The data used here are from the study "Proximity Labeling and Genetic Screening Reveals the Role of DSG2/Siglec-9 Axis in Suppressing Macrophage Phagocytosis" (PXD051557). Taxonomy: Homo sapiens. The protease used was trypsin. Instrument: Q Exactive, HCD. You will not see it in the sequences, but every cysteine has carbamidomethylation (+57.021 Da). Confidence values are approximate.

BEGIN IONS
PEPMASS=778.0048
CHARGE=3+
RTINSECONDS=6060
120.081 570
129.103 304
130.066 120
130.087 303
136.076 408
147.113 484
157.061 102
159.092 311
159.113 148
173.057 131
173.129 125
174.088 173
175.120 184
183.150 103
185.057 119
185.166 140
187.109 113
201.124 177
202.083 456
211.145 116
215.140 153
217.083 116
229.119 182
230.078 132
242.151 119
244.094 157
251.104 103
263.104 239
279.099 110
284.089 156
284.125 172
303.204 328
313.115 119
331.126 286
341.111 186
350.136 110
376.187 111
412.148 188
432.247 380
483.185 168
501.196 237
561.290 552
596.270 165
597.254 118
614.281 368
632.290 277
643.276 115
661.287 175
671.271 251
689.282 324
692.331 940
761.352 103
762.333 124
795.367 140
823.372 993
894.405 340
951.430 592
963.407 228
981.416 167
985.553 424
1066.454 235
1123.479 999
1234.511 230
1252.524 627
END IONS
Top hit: NSESTLFDSVEGDGAMMEEGVK
How sure: 99%
Alternatives: n/a
Modifications: none
Chemical formula: C95H150N24O40S2
From protein: Transcription termination factor 1 (TTF1, Q15361)
Protein positions: 413-434
Residues the ladder does not order: N1-S2, S4-L6, F7-S9, G20-V21
Ions assigned:
147.11	y1
303.20	y3
432.25	y4
561.29	y5
692.33	y6
823.37	y7
894.41	y8
951.43	y9
1066.45	y10
1123.48	y11
1252.52	y12
202.08	b2
331.13	b3
632.29	b6
981.42	b9
129.10	y1-H2O
130.09	y1-NH3
1234.51	y12-H2O
185.06	b2-NH3
313.12	b3-H2O
501.20	b5-H2O
614.28	b6-H2O
761.35	b7-H2O
762.33	b7-NH3
963.41	b9-H2O
174.09	a2
159.11	int. SV-CO
173.06	int. GD
187.11	int. SV
201.12	int. VE-CO
215.14	int. TL
217.08	int. SE
229.12	int. VE
230.08	int. GDG
244.09	int. DGA
263.10	int. FD
350.14	int. FDS
376.19	int. LFD
120.08	immonium F